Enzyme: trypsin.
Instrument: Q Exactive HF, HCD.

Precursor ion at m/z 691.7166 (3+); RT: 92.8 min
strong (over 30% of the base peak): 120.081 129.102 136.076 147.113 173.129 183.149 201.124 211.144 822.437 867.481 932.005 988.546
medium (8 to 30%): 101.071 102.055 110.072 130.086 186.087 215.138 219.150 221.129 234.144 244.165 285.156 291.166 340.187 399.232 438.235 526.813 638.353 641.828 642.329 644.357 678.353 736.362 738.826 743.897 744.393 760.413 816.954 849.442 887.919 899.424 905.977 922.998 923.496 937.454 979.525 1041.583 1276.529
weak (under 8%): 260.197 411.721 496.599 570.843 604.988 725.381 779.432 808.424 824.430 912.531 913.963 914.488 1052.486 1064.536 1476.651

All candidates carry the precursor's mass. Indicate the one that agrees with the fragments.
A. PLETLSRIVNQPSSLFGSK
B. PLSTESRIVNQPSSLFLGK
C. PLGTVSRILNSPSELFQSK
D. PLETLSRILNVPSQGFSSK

A fits best. b and y ions matched: 17 for A, 4 for B, 5 for C and 10 for D.

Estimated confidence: 0.99
Annotated peaks:
  101.071 imm. Q
  102.055 imm. E
  120.081 imm. F
  129.102 y1-H2O
  130.086 y1-NH3
  147.113 y1
  173.129 int LS-CO
  183.149 a2
  201.124 int LS
  211.144 b2
  215.138 int TL
  234.144 y2
  291.166 y3
  340.187 b3
  399.232 b7++
  411.721 y8++
  438.235 y4
  638.353 y6
  725.381 y7
  760.413 y14++
  816.954 y15++
  822.437 y8
  867.481 y16++
  922.998 y17-H2O++
  923.496 y17-NH3++
  932.005 y17++
  988.546 y18++
  1064.536 y10